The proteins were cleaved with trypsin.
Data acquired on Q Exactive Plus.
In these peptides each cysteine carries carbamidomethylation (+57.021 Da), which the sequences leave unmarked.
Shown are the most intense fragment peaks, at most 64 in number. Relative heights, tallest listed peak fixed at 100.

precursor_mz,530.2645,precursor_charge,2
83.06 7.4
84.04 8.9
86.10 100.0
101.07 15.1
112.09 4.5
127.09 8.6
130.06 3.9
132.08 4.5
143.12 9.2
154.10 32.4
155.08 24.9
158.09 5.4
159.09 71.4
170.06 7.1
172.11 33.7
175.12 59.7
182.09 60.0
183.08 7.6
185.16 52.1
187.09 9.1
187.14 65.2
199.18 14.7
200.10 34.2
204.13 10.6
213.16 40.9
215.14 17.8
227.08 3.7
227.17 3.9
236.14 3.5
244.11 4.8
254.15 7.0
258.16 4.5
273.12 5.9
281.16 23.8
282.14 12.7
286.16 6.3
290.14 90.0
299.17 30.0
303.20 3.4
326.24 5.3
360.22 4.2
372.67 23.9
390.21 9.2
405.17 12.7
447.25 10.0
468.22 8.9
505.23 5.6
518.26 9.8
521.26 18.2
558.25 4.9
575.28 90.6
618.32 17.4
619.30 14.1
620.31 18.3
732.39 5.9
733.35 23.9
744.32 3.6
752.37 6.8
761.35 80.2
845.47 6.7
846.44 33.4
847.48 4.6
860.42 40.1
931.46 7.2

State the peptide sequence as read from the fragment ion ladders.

Precursor at m/z 530.2645 and 2+, hence neutral mass 1058.514 Da.

Take water plus a proton (19.018) as the start and read the y series from the C-terminus:
y1 175.12: +156.10 = R
y2 290.14: +115.02 = D
y3 405.17: +115.03 = D
y4 518.26: +113.09 = L/I
y5 575.28: +57.02 = G
y6 761.35: +186.07 = W
y7 860.42: +99.07 = V
y8 931.46: +71.04 = A
Step from the last y ion to MH+: 128.06 = Q

Beginning at a proton (1.007), read the b ions from the N-terminus:
b2 200.10: +199.09 = a gap (could be A + Q, in either order)
b3 299.17: +99.07 = V

For the matched peptide, QAVWGLDDR, the calculated mass is 1058.515 Da. Note that the steps do not separate L from I.

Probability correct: 0.99
Marked peaks: 84.04: immonium Q-NH3 | 86.10: immonium L/I | 101.07: a1+ | 112.09: immonium R-NH3 | 158.09: y1-NH3+ | 159.09: immonium W | 172.11: a2+ | 175.12: y1+ | 182.09: b2-H2O+ | 183.08: b2-NH3+ | 200.10: b2+ | 244.11: int WG | 273.12: y2-NH3+ | 281.16: b3-H2O+ | 282.14: b3-NH3+ | 290.14: y2+ | 299.17: b3+ | 372.67: y6-NH3++ | 405.17: y3+ | 468.22: b4-NH3+ | 518.26: y4+ | 521.26: precursor-H2O++ | 558.25: y5-NH3+ | 575.28: y5+ | 744.32: y6-NH3+ | 752.37: b7-H2O+ | 761.35: y6+ | 860.42: y7+ | 931.46: y8+